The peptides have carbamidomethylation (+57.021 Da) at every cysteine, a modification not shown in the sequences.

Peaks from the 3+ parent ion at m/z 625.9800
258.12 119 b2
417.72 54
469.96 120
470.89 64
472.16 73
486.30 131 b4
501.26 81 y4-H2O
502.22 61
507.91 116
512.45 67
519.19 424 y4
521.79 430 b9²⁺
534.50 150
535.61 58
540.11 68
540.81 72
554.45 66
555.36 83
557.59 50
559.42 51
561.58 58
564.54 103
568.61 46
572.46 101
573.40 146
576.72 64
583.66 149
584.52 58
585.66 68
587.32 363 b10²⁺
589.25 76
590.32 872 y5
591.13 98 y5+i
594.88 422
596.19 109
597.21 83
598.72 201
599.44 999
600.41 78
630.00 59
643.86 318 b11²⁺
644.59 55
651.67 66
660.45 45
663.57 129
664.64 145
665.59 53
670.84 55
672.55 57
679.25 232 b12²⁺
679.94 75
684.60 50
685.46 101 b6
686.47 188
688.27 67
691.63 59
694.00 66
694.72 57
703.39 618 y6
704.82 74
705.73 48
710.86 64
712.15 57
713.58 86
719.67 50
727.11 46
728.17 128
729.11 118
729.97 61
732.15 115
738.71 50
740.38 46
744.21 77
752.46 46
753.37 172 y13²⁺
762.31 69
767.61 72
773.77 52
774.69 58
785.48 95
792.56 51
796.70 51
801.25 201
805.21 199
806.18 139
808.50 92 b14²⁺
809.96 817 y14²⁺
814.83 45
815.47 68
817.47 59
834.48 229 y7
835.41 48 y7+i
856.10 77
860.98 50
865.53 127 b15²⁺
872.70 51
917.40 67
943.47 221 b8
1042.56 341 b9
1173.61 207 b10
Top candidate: AWIDKAEEVMLAEENK
Est. probability: 99%
Close rivals: nothing close
Formula: C82H130N20O28S | Calculated monoisotopic mass: 1874.9084 Da | Explained intensity: 44% | Bonds covered: 11 of 15 | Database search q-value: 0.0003

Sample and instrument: The study covers Mus musculus and Rattus norvegicus. The sample: material: brain membrane fraction; treatment: affinity purification with anti-CAC1E; method: Orbitrap Elite, CID top10. For digestion, trypsin was used. Which fragmentation method? CID. Fragments were measured at unit resolution, so match them within 0.5 m/z.